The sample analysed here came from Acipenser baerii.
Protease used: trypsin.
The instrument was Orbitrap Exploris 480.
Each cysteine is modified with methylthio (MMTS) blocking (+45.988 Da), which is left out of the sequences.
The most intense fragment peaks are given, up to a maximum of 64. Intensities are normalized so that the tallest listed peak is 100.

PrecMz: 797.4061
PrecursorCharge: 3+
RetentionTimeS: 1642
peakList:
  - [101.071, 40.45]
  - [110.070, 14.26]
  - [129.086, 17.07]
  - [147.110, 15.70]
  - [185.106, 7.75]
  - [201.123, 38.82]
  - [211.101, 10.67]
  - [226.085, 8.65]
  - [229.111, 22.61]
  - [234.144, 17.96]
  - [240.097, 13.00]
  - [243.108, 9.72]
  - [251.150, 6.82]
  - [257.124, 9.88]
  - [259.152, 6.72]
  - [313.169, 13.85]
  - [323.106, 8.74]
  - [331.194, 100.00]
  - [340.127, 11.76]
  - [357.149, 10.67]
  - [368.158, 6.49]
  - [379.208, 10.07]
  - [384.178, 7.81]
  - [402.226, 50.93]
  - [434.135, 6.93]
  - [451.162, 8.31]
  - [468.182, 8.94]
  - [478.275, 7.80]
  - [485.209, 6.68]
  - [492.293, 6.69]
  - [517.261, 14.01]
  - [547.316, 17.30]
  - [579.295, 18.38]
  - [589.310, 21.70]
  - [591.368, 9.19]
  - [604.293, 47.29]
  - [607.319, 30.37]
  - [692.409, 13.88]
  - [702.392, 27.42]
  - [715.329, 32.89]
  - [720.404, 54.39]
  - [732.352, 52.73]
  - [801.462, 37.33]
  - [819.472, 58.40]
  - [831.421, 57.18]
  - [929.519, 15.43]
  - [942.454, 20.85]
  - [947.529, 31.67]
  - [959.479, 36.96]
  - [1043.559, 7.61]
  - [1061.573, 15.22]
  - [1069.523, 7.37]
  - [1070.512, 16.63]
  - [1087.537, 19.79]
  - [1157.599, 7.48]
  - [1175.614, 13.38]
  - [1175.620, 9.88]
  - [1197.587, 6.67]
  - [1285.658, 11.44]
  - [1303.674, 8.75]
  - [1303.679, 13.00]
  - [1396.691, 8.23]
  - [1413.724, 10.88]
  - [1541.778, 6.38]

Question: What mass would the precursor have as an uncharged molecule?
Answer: Result 2389.196 Da; calc: (m/z − 1.00728) × 3.

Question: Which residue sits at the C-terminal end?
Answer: K (lysine).

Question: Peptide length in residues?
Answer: Peptide length = 21 residues.

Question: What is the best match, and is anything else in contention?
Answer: EVLQHLVQNNQQQVQSDAPSK (prob. 0.99)

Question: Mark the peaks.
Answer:
| m/z | ion |
|---|---|
| 331.194 | y3 |
| 819.472 | b7 |
| 831.421 | y8 |
| 720.404 | b6 |
| 732.352 | y7 |
| 604.293 | y6 |
| 101.071 | imm(Q) |
| 201.123 | a2 |
| 801.462 | b7-H2O |
| 959.479 | y9 |
| 715.329 | y7-NH3 |
| 947.529 | b8 |
| 607.319 | b5 |
| 702.392 | b6-H2O |
| 589.310 | b5-H2O |
| 942.454 | y9-NH3 |
| 1087.537 | y10 |
| 234.144 | y2 |
| 1070.512 | y10-NH3 |
| 929.519 | b8-H2O |
| 1061.573 | b9 |
| 110.070 | imm(H) |
| 517.261 | y5 |
| 692.409 | a6 |
| 1175.614 | b10 |
| 1285.658 | b11-H2O |
| 1413.724 | b12-H2O |
| 357.149 | internal-QNN |
| 379.208 | internal-LQH |
| 257.124 | internal-QQ |
| 243.108 | internal-QN |
| 1303.674 | b11 |
| 478.275 | internal-VLQH |
| 1043.559 | b9-H2O |
| 1157.599 | b10-H2O |
| 1069.523 | y10-H2O |
| 251.150 | internal-HL |
| 492.293 | internal-LQHL |
| 485.209 | internal-QNNQ |
| 1197.587 | y11-H2O |
| 1541.778 | b13-H2O |

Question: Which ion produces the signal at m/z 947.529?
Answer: m/z 947.529 is b8: the first 8 residues (EVLQHLVQ), charge 1+.

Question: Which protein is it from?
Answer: Vitellogenin (W6I1T1, Acipenser ruthenus), residues 94 to 114; it is shared, with other genes numbering 2.

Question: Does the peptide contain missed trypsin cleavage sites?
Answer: Missed sites: 0.

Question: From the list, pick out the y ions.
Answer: y2, y3, y5, y6, y7, y8, y9 and y10.